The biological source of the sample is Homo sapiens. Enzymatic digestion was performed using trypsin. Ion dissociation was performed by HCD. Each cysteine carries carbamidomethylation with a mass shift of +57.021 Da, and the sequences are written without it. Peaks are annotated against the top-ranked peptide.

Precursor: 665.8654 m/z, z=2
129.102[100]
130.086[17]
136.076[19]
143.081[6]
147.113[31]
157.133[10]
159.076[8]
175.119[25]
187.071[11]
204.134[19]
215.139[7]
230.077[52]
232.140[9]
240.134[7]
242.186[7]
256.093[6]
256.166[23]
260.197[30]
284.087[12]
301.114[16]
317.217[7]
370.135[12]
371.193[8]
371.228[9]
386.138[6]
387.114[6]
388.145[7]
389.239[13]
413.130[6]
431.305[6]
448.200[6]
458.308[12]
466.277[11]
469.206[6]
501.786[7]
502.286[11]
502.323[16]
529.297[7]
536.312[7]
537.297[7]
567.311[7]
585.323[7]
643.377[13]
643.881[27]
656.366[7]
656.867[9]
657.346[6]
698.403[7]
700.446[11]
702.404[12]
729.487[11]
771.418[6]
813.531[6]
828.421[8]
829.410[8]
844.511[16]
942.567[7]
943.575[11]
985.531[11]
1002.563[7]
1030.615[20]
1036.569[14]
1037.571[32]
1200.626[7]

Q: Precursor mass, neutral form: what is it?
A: 1329.716 Da, where the mass equals 2 times (m/z − 1.00728).

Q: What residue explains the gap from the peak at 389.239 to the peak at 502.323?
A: Here the gap is 113.084, a match for leucine or isoleucine (L/I) with its residue mass of 113.084.

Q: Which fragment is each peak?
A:
m/z 147.113: y1
m/z 260.197: y2
m/z 389.239: y3
m/z 502.323: y4
m/z 729.487: y6
m/z 844.511: y7
m/z 943.575: y8
m/z 1030.615: y9
m/z 230.077: b2
m/z 301.114: b3
m/z 388.145: b4
m/z 829.410: b8
m/z 129.102: y1-H2O
m/z 130.086: y1-NH3
m/z 242.186: y2-H2O
m/z 371.228: y3-H2O
m/z 370.135: b4-H2O
m/z 469.206: b5-H2O
m/z 657.346: precursor-NH3²⁺

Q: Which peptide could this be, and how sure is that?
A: [+43.0058]-DAASVDKVLELK [99%]